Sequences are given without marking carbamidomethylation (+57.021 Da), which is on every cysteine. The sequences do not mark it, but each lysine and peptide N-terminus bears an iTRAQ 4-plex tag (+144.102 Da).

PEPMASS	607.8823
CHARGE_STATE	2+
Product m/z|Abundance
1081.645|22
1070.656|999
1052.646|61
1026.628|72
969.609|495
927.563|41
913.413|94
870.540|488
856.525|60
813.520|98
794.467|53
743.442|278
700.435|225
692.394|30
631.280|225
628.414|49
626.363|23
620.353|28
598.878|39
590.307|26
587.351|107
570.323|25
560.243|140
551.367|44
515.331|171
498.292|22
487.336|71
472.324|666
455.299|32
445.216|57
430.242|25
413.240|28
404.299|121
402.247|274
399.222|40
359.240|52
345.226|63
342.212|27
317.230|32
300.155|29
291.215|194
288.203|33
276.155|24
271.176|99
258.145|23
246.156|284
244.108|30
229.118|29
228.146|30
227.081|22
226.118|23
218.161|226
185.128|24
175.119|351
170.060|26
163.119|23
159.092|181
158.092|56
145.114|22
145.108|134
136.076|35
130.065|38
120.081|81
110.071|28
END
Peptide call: TVGILDLALR
Assignment confidence: 99%
Alternative assignments: none close
PTMs: only the fixed ones; Molecular formula: C52[13C]3H99N14[15N]O15; Theoretical neutral mass: 1213.7516 Da; Cleavages seen: 9 of 9; From protein: Dynein axonemal heavy chain 12 (Dnah12, Q3V0Q1); Location: 539-548
Marked peaks:
- 145.11: intact tag
- 158.09: y1-NH3
- 175.12: y1
- 185.13: internal-LA
- 218.16: a1
- 229.12: internal-LD
- 246.16: b1
- 271.18: y2-NH3
- 288.20: y2
- 300.16: internal-DLA
- 317.23: a2
- 342.21: y3-NH3
- 345.23: b2
- 359.24: y3
- 399.22: internal-GILD
- 402.25: b3
- 413.24: internal-LDLA
- 455.30: y4-NH3
- 472.32: y4
- 487.34: a4
- 515.33: b4
- 570.32: y5-NH3
- 587.35: y5
- 598.88: precursor-H2O++
- 628.41: b5
- 700.44: y6
- 743.44: b6
- 813.52: y7
- 856.53: b7
- 870.54: y8
- 927.56: b8
- 969.61: y9

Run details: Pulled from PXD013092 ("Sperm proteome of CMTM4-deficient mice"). organism=Mus musculus. Conditions of this sample: material: sperm; itraq mix: Cmtm4 knockout and wild type. Peptides were produced with trypsin as the protease. For these measurements the instrument was Q Exactive.